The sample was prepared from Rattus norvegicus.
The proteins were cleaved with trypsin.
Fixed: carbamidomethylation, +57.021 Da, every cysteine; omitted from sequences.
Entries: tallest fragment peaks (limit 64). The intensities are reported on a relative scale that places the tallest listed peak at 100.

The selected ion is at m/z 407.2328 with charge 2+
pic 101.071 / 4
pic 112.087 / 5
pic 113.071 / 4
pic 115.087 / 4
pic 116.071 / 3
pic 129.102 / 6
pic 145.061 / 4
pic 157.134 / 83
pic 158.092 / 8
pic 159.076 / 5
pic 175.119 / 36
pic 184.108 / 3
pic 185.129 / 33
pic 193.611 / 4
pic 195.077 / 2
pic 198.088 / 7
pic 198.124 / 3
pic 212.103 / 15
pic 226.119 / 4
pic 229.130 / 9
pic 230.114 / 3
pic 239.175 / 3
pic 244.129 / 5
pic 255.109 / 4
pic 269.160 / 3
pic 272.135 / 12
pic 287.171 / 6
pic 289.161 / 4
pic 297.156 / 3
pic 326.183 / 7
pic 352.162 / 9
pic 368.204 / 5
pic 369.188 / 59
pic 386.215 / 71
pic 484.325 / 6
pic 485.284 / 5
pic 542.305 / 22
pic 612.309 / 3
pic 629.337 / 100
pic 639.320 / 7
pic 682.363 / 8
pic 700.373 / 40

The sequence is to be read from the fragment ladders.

The neutral mass of the precursor (m/z 407.2328, 2+) is 812.451 Da.

y ladder, starting at 19.018 for water plus a proton, read from the C-terminus:
y1 175.119: +156.101 = R
y2 289.161: +114.042 = N
y3 386.215: +97.054 = P
y4 485.284: +99.069 = V
y5 542.305: +57.021 = G
y6 629.337: +87.032 = S
y7 700.373: +71.036 = A
From the last y ion to the whole peptide (MH+): 113.09 = L/I

The matching sequence is LASGVPNR, which has a calculated mass of 812.450 Da. The mass differences alone cannot distinguish L from I.

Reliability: 99%
Peak assignments: 112.087: R-NH3 immonium, 145.061: int SG, 157.134: a(2), 158.092: y(1)-NH3, 159.076: int AS, 175.119: y(1), 184.108: int PN-CO, 185.129: b(2), 212.103: int PN, 226.119: int SGV-H2O, 244.129: int SGV, 272.135: y(2)-NH3, 289.161: y(2), 368.204: y(3)-H2O, 369.188: y(3)-NH3, 386.215: y(3), 485.284: y(4), 542.305: y(5), 612.309: y(6)-NH3, 629.337: y(6), 682.363: y(7)-H2O, 700.373: y(7)